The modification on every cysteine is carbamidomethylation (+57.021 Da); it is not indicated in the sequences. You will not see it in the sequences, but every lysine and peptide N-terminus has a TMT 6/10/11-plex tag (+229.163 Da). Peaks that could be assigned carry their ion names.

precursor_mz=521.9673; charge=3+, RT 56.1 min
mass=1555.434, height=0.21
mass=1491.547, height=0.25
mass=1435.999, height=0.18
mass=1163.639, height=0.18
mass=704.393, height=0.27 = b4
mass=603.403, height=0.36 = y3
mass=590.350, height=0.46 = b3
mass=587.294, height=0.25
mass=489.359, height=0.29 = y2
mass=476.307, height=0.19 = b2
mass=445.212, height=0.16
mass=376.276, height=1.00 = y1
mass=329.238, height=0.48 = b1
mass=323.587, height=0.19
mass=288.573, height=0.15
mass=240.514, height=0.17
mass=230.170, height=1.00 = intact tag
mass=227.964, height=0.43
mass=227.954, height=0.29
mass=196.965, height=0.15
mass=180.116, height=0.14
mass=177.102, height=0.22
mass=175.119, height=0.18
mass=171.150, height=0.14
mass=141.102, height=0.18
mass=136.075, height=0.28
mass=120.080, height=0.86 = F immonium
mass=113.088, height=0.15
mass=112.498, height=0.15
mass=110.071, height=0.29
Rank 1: VFNNEQNLK (prob. 0.99)
PTMs: only the fixed ones
Elemental formula: C64[13C]8H116N16[15N]2O20
Explained intensity: 53%
Bonds covered: 7 of 8
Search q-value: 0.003
Source protein: 4-aminobutyrate--2-oxoglutarate transaminase (CG7433-RB, V5RLG1)
Location: 103-111
Protein's organism: Drosophila melanogaster
Precursor neutral mass: 1562.880 Da
Order not fixed by the main ion series: E5-Q6

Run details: Taxonomy: Drosophila melanogaster. Recorded for this sample: material: embryos; time: 18-24 h after egg laying; extract: anti-HA immunoprecipitation; mixed conditions: BRWD3-HA IP and Oregon-R control IP, 3 replicates each. Protease: trypsin. Instrument: Orbitrap Fusion, HCD.